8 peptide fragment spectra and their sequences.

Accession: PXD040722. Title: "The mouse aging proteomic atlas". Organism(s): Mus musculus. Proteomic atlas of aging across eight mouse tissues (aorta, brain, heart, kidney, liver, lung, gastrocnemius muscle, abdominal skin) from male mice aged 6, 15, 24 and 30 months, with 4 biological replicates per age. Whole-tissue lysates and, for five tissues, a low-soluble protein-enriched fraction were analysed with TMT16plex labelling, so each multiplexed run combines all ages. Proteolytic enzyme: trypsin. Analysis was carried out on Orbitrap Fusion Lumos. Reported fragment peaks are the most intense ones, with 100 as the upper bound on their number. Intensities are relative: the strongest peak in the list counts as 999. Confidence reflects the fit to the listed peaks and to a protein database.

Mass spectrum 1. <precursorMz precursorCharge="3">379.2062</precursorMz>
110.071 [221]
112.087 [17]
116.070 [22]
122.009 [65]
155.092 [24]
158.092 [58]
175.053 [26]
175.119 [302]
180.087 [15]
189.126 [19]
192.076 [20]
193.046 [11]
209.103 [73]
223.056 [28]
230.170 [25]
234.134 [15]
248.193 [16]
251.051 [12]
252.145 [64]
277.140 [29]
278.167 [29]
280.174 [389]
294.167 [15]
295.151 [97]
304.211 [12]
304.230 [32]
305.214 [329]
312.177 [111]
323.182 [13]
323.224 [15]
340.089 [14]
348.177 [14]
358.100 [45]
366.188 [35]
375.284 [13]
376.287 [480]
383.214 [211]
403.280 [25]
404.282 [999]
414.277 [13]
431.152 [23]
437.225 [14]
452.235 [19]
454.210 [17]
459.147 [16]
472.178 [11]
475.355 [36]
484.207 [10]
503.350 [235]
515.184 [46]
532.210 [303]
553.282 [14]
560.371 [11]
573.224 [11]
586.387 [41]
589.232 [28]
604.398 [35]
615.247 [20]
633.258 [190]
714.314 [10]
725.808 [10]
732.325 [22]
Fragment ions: y1 at 175.119; y2 at 312.177; y3 at 383.214; y4 at 532.210; y5 at 633.258; y6 at 732.325; b1 at 404.282; b2 at 503.350; b3 at 604.398; y1-NH3 at 158.092; y2-H2O at 294.167; y2-NH3 at 295.151; y3-NH3 at 366.188; y4-NH3 at 515.184; y5-H2O at 615.247; y6-H2O at 714.314; b3-H2O at 586.387; a1 at 376.287; a2 at 475.355; AH internal at 209.103; TC[+45.9877]-CO internal at 223.056; TC[+45.9877] internal at 251.051; C[+45.9877]AH internal at 358.100; TC[+45.9877]AH internal at 459.147; immonium H at 110.071; immonium R-NH3 at 112.087; whole tag at 305.214
Candidate: [+304.2071]-VVTC[+45.9877]AHR (good, 90%)
From protein: Integrin alpha-6 (Itga6, Q61739)

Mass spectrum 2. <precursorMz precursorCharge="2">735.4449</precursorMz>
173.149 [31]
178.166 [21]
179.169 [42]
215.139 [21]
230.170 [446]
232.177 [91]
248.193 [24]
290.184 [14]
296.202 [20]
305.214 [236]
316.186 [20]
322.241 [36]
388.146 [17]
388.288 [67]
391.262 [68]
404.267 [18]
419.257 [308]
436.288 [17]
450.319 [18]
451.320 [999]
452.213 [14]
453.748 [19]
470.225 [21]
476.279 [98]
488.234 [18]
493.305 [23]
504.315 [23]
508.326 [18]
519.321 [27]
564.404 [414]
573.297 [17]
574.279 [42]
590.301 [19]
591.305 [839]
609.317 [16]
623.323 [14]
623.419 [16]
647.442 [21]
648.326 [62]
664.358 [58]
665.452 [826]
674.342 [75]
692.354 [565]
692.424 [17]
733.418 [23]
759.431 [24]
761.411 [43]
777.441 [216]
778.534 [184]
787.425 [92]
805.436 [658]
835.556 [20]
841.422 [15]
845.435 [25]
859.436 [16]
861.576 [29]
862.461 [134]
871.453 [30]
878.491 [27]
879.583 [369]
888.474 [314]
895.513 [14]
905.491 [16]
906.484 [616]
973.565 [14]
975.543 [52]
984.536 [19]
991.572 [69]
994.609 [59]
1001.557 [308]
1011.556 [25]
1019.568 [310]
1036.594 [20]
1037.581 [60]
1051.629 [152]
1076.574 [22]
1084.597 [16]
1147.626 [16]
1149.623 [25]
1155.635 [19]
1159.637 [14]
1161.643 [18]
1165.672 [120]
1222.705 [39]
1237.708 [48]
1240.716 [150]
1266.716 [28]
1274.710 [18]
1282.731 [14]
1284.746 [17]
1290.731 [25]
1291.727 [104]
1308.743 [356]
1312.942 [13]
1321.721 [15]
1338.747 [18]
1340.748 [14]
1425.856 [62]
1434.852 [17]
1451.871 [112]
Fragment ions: y1 at 451.320; y2 at 564.404; y3 at 665.452; y4 at 778.534; y5 at 879.583; y6 at 994.609; y7 at 1051.629; b1 at 419.257; b2 at 476.279; b3 at 591.305; b4 at 692.354; b5 at 805.436; b6 at 906.484; b7 at 1019.568; y3-H2O at 647.442; y5-H2O at 861.576; b3-H2O at 573.297; b3-NH3 at 574.279; b4-H2O at 674.342; b5-H2O at 787.425; b6-H2O at 888.474; b7-H2O at 1001.557; a1 at 391.262; a4 at 664.358; a5 at 777.441; a6 at 878.491; a7 at 991.572; TI internal at 215.139; TIT internal at 316.186; whole tag at 305.214
Candidate: (tmtpro)-NGDTITIK(tmtpro) (firm, 99%)
Formula: C52[13C]14H114N12[15N]4O20
Precursor error: +0.4 ppm
Cleavages seen: 7 of 7
From protein: Fatty acid-binding protein, heart (Fabp3, P11404)

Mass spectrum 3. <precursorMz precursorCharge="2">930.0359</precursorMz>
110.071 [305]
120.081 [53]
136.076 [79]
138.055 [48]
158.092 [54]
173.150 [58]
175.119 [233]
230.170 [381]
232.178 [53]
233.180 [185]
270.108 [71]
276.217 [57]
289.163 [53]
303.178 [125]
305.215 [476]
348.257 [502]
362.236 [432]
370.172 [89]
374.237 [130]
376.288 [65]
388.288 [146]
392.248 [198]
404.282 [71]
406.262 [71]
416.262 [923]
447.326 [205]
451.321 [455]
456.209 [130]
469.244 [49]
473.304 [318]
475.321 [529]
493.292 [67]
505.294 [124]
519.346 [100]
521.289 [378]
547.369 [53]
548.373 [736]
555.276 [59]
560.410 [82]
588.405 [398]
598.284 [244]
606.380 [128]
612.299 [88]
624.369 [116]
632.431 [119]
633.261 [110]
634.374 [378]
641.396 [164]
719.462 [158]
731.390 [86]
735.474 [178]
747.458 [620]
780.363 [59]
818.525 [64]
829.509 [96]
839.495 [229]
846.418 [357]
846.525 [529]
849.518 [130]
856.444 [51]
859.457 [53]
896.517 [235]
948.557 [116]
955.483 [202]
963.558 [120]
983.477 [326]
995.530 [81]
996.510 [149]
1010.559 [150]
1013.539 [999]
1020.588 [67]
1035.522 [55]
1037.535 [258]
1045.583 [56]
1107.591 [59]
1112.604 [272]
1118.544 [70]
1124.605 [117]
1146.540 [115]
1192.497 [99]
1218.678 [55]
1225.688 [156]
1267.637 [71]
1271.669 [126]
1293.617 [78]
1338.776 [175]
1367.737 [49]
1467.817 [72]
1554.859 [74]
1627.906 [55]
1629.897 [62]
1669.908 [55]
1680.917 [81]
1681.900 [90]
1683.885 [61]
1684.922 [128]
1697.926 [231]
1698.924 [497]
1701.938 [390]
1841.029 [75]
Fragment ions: y1 at 175.119; y3 at 303.178; y4 at 416.262; y8 at 859.457; y10 at 1013.539; y11 at 1112.604; y12 at 1225.688; y13 at 1338.776; y14 at 1467.817; b1 at 392.248; b2 at 521.289; b3 at 634.374; b4 at 747.458; b5 at 846.525; y1-NH3 at 158.092; y10-H2O at 995.530; y10-NH3 at 996.510; a2 at 493.292; a3 at 606.380; a4 at 719.462; PGSQ internal at 370.172; PGSQLD internal at 598.284; whole tag at 305.215
Candidate: (tmtpro)-SELLVPGSQLDLGAR (firm, 99%)
Formula: C75[13C]7H140N20[15N]2O26
Precursor error: +4.7 ppm
Cleavages seen: 9 of 14
From protein: Processing of 1, ribonuclease P/MRP family, (S. cerevisiae) (Pop1, Q8K205)

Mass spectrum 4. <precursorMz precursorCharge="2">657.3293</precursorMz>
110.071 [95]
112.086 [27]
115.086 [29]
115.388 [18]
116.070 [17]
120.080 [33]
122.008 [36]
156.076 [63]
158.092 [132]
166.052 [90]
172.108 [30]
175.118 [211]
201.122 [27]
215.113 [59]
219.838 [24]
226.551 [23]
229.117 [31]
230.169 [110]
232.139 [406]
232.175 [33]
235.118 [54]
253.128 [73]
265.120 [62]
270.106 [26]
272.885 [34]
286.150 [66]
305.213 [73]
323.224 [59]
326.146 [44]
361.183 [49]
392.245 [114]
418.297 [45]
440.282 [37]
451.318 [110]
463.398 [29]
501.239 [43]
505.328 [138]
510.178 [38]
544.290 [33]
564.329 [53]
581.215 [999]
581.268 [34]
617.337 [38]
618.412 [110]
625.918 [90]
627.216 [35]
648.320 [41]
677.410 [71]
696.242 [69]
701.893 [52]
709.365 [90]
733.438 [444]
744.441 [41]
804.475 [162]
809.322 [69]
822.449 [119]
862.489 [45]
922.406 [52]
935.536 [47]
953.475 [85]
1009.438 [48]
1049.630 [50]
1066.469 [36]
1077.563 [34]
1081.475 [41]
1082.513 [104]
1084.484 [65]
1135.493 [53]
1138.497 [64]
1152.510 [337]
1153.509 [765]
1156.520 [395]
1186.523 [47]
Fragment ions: y1 at 175.118; y2 at 232.139; y3 at 361.183; y4 at 510.178; y5 at 581.215; y6 at 696.242; y7 at 809.322; y8 at 922.406; b1 at 392.245; b2 at 505.328; b3 at 618.412; b4 at 733.438; b5 at 804.475; b6 at 953.475; b7 at 1082.513; y1-NH3 at 158.092; y2-NH3 at 215.113; parent-H2O++ at 648.320; LD-CO internal at 201.122; LD internal at 229.117; immonium R-NH3 at 112.086; whole tag at 305.213
Candidate: [+304.2071]-SLLDAC[+45.9877]EGR (good, 90%)
From protein: Spectrin beta chain, non-erythrocytic 1 (Sptbn1, Q62261)

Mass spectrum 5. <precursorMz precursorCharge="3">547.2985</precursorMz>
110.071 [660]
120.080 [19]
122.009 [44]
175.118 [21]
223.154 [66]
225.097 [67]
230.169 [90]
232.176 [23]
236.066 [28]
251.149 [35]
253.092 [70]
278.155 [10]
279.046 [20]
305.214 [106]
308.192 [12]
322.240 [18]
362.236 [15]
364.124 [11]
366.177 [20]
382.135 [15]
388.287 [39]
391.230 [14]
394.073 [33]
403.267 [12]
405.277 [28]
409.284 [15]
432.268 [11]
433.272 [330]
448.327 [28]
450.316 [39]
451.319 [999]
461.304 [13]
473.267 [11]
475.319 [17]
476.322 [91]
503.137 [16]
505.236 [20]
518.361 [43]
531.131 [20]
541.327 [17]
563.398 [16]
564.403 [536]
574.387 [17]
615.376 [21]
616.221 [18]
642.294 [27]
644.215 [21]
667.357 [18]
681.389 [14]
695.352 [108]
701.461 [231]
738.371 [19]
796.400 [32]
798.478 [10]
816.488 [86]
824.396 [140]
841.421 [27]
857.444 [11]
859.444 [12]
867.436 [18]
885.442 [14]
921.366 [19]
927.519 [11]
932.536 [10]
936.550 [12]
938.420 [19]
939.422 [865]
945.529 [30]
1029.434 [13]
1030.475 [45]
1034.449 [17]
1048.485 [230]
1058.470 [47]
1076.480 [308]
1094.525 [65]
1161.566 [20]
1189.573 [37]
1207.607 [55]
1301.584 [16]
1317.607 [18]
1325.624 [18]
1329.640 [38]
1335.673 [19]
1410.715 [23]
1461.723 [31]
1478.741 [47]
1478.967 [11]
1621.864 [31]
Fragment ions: y1 at 451.319; y2 at 564.403; y3 at 701.461; y4 at 816.488; y5 at 945.529; y5++ at 473.267; y6 at 1094.525; y7 at 1207.607; b1 at 433.272; b3 at 695.352; b4 at 824.396; b5 at 939.422; b6 at 1076.480; b7 at 1189.573; y4-H2O at 798.478; y5-H2O at 927.519; b6-H2O at 1058.470; a1 at 405.277; a2 at 518.361; a3 at 667.357; a4 at 796.400; a6 at 1048.485; a7 at 1161.566; HI-CO internal at 223.154; DH-CO internal at 225.097; HI internal at 251.149; DH internal at 253.092; C[+45.9877]E internal at 279.046; EDH-H2O internal at 364.124; DHI internal at 366.177; EDH internal at 382.135; C[+45.9877]ED internal at 394.073; C[+45.9877]EDH internal at 531.131; immonium H at 110.071; whole tag at 305.214
Candidate: [+304.2071]-QIC[+45.9877]EDHIK[+304.2071] (good, 90%)
From protein: Cullin-4B (Cul4b, A2A432)

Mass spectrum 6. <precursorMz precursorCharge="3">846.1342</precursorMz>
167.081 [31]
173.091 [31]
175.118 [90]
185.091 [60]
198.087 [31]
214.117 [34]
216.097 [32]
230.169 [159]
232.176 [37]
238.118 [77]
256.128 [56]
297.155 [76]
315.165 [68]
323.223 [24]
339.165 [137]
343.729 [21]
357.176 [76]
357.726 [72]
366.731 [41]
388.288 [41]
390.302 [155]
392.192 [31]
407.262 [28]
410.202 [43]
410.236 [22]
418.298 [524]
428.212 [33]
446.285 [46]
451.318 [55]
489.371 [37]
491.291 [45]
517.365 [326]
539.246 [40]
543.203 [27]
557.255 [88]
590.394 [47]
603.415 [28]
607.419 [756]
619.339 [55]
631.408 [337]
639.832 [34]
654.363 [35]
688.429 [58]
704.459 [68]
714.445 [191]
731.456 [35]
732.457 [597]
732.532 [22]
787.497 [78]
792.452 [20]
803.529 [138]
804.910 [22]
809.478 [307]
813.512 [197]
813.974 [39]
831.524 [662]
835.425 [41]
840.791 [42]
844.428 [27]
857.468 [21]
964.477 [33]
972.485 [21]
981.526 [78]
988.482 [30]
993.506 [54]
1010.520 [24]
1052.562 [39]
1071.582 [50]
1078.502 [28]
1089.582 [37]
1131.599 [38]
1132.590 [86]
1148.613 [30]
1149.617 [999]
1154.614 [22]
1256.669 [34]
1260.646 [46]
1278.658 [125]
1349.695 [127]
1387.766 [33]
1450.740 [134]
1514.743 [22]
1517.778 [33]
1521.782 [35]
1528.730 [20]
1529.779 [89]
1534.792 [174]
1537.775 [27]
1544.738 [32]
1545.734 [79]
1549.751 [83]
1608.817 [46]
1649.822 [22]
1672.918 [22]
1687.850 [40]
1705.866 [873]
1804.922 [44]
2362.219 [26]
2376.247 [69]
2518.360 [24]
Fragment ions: y1 at 175.118; y2 at 607.419; y4 at 809.478; y6 at 981.526; y7 at 1052.562; y8 at 1149.617; y9 at 1278.658; y9++ at 639.832; y10 at 1349.695; y11 at 1450.740; y12 at 1521.782; y13 at 1608.817; y13++ at 804.910; y14 at 1705.866; y15 at 1804.922; y17++ at 1010.520; b1 at 418.298; b2 at 517.365; b3 at 631.408; b4 at 732.457; b5 at 831.524; b11 at 1387.766; y2-NH3 at 590.394; y4-NH3 at 792.452; y8-H2O at 1131.599; y8-NH3 at 1132.590; y9-H2O at 1260.646; y14-H2O at 1687.850; y14-H2O++ at 844.428; b4-H2O at 714.445; b5-H2O at 813.512; a1 at 390.302; a2 at 489.371; a3 at 603.415; a4 at 704.459; a5 at 803.529; PS-H2O internal at 167.081; AT internal at 173.091; PS internal at 185.091; NT-H2O internal at 198.087; VN internal at 214.117; NT internal at 216.097; PSA-H2O internal at 238.118; PSA internal at 256.128; VNT-H2O internal at 297.155; VNT internal at 315.165; PSAT internal at 357.176; PSATA internal at 428.212; PAGDSD internal at 543.203; PSATAE internal at 557.255
Candidate: (tmtpro)-LVNTVPSATAEPAGDSDK(tmtpro)R (firm, 99%)
Formula: C96[13C]14H184N26[15N]4O37
Precursor error: +0.7 ppm
Cleavages seen: 16 of 18
From protein: Probable cysteine--tRNA ligase, mitochondrial (Cars2, G3X975)

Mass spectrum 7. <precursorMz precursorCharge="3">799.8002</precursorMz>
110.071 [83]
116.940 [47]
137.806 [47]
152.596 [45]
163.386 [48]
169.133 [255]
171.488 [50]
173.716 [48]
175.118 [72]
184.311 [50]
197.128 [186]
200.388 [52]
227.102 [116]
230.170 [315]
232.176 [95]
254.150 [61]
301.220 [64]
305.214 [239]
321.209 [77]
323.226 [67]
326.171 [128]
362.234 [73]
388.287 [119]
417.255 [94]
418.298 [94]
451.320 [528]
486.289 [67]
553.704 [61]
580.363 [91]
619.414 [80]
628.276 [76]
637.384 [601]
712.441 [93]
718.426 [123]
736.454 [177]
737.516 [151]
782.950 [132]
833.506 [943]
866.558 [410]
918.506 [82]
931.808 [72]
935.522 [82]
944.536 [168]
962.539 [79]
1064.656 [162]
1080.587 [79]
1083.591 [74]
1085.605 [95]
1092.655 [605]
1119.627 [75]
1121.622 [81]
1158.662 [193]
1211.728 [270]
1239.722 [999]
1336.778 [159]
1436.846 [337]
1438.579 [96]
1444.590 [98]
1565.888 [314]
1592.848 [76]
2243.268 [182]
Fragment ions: y1 at 451.320; y2 at 580.363; y3 at 637.384; y4 at 736.454; y5 at 833.506; y5++ at 417.255; y6 at 962.539; y8 at 1158.662; b1 at 737.516; b2 at 866.558; b4 at 1092.655; b5 at 1239.722; b6 at 1336.778; b7++ at 718.426; b8++ at 782.950; y6-H2O at 944.536; a4 at 1064.656; a5 at 1211.728; PV-CO internal at 169.133; PV internal at 197.128; EP internal at 227.102; PVG internal at 254.150; PVE internal at 326.171; whole tag at 305.214
Candidate: (tmtpro)-K(tmtpro)EPEFPVEPVGEK(tmtpro) (firm, 99%)
Formula: C92[13C]21H180N18[15N]6O31
Precursor error: +0.6 ppm
Cleavages seen: 11 of 12
From protein: Rho-associated protein kinase 2 (Rock2, P70336)

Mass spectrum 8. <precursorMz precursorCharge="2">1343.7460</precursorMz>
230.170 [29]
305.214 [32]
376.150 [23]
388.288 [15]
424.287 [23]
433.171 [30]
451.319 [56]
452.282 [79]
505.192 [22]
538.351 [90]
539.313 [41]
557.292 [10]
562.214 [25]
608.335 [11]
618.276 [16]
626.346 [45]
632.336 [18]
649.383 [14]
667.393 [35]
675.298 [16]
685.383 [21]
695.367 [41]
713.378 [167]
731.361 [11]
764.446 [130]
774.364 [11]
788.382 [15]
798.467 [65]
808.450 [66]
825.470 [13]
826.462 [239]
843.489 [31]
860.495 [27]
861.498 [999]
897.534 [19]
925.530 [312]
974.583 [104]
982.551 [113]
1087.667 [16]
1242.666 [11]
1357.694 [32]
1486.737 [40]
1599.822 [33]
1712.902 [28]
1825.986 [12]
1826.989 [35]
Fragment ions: y1 at 451.319; y2 at 538.351; y3 at 667.393; y4 at 764.446; y5 at 861.498; y6 at 974.583; y7 at 1087.667; b1 at 452.282; b2 at 539.313; b3 at 626.346; b4 at 713.378; b5 at 826.462; b6 at 925.530; b7 at 982.551; b9 at 1242.666; b10 at 1357.694; b11 at 1486.737; b12 at 1599.822; b13 at 1712.902; b14 at 1825.986; y3-H2O at 649.383; y5-H2O at 843.489; b3-H2O at 608.335; b4-H2O at 695.367; b5-H2O at 808.450; a1 at 424.287; a4 at 685.383; a5 at 798.467; a6 at 897.534; PYD internal at 376.150; GPYD internal at 433.171; PYDE internal at 505.192; PYDEI internal at 618.276; PYDEII internal at 731.361; whole tag at 305.214
Candidate: (tmtpro)-FSSSIVGPYDEIILPPESK(tmtpro) (firm, 99%)
Formula: C112[13C]14H198N22[15N]4O37
Precursor error: +0.5 ppm
Cleavages seen: 17 of 18
From protein: Oxaloacetate tautomerase Fahd2a, mitochondrial (Fahd2a, Q3TC72)